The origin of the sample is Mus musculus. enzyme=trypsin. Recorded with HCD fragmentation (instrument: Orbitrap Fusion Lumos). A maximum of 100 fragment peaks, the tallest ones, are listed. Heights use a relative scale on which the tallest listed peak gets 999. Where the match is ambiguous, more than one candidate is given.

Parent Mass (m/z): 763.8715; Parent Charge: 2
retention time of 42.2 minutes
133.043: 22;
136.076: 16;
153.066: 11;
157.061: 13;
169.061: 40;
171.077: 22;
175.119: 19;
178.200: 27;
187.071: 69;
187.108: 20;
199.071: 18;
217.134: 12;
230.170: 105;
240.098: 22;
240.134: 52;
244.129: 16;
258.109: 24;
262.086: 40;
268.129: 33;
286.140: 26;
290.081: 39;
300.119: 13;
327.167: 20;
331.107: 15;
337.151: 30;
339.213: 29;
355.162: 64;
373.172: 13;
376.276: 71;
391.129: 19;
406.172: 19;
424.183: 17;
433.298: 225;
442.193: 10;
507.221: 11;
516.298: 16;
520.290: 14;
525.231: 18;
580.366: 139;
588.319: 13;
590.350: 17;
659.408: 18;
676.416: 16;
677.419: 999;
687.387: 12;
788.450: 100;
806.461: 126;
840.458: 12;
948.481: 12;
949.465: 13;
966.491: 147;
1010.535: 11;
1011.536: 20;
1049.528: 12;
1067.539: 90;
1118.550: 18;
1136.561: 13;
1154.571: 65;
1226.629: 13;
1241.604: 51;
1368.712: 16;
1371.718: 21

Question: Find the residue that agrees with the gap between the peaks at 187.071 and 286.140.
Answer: The gap comes to 99.069. The residue that fits is valine (V), residue mass 99.068.

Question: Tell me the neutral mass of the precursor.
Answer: Using (m/z − 1.00728) × 2, the mass is 1525.728 Da.

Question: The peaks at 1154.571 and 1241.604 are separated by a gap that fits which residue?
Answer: The spacing comes out at 87.033. That corresponds to serine (S), residue mass 87.032.

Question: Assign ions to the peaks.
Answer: 376.276: y_1 +K(+229.16) | 433.298: y_2 +G | 580.366: y_3 +F | 677.419: y_4 +P | 806.461: y_5 +E | 966.491: y_6 +C(+57.02) | 1067.539: y_7 +T | 1154.571: y_8 +S | 1241.604: y_9 +S | 187.071: b_2 +EG | 286.140: b_3 +V | 373.172: b_4 +S | 659.408: y_4-H2O | 788.450: y_5-H2O | 948.481: y_6-H2O | 949.465: y_6-NH3 | 1049.528: y_7-H2O | 1136.561: y_8-H2O | 169.061: b_2-H2O | 268.129: b_3-H2O | 355.162: b_4-H2O | 442.193: b_5-H2O | 187.108: int VS | 244.129: int GVS | 262.086: int TC(+57.02) | 290.081: int C(+57.02)E | 391.129: int TC(+57.02)E | 133.043: Imm-C(cam) | 230.170: cleaved tag

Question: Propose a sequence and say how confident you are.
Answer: EGVSSTC(+57.02)EPFGK(+229.16)
ID confidence: 0.99
Not ruled out: none

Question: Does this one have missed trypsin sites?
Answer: Missed cleavages: none.

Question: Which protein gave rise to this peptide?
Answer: Synaptosomal-associated protein 47 (Snap47, Q8R570), residues 194 to 205.

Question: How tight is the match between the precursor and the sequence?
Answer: The mass error is -0.1 ppm, as the calculated m/z is 763.8716.